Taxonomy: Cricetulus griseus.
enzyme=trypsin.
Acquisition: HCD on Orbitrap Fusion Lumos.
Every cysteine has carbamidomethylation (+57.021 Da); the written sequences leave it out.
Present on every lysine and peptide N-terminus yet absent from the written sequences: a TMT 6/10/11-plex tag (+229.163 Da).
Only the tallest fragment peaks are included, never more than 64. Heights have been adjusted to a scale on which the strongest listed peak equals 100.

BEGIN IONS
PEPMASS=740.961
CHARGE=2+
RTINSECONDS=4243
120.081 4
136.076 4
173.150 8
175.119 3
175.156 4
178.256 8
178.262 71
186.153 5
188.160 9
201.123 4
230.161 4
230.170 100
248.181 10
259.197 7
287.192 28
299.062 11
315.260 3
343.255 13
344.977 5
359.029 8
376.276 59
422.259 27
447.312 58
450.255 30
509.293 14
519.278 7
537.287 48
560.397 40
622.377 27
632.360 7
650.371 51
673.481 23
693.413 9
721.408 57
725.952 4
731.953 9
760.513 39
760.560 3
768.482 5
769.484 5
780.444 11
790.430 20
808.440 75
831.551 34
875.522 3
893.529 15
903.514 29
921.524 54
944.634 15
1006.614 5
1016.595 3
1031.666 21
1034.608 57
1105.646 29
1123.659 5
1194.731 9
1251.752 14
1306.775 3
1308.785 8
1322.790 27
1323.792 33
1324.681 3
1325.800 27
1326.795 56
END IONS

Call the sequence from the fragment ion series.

The precursor appears at m/z 740.961 with charge 2+; its neutral mass is 1479.907 Da.

Reading the y ions from the C-terminus, with water plus a proton (19.018) as the start:
y1 376.276: +357.258 = K(+229.16)
y2 447.312: +71.036 = A
y3 560.397: +113.085 = L/I
y4 673.481: +113.084 = L/I
y5 760.513: +87.032 = S
y6 831.551: +71.038 = A
y7 944.634: +113.083 = L/I
y8 1031.666: +87.032 = S
y9 1194.731: +163.065 = Y
Going from the last y ion to the whole peptide (MH+): 286.18 = G with the terminal +229.16

b-ion series, N-terminus onward, starting at 1.007 (a proton):
b1 287.192: +286.185 = G with the terminal +229.16
b2 450.255: +163.063 = Y
b3 537.287: +87.032 = S
b4 650.371: +113.084 = L/I
b5 721.408: +71.037 = A
b6 808.440: +87.032 = S
b7 921.524: +113.084 = L/I
b8 1034.608: +113.084 = L/I
b9 1105.646: +71.038 = A
How far from the last b ion to MH+ minus water? 357.26 = K(+229.16)

So the match is GYSLASLLAK, and its mass works out to 1479.907 Da. These steps cannot tell L from I.

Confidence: 99%
Peak identities:
* 136.08 = Imm-Y
* 201.12 = SL internal
* 230.17 = whole tag
* 259.20 = a1+
* 287.19 = b1+
* 376.28 = y1+
* 422.26 = a2+
* 447.31 = y2+
* 450.26 = b2+
* 509.29 = a3+
* 519.28 = b3-H2O+
* 537.29 = b3+
* 560.40 = y3+
* 622.38 = a4+
* 632.36 = b4-H2O+
* 650.37 = b4+
* 673.48 = y4+
* 693.41 = a5+
* 721.41 = b5+
* 731.95 = prec-H2O++
* 760.51 = y5+
* 780.44 = a6+
* 790.43 = b6-H2O+
* 808.44 = b6+
* 831.55 = y6+
* 893.53 = a7+
* 903.51 = b7-H2O+
* 921.52 = b7+
* 944.63 = y7+
* 1006.61 = a8+
* 1016.60 = b8-H2O+
* 1031.67 = y8+
* 1034.61 = b8+
* 1105.65 = b9+
* 1194.73 = y9+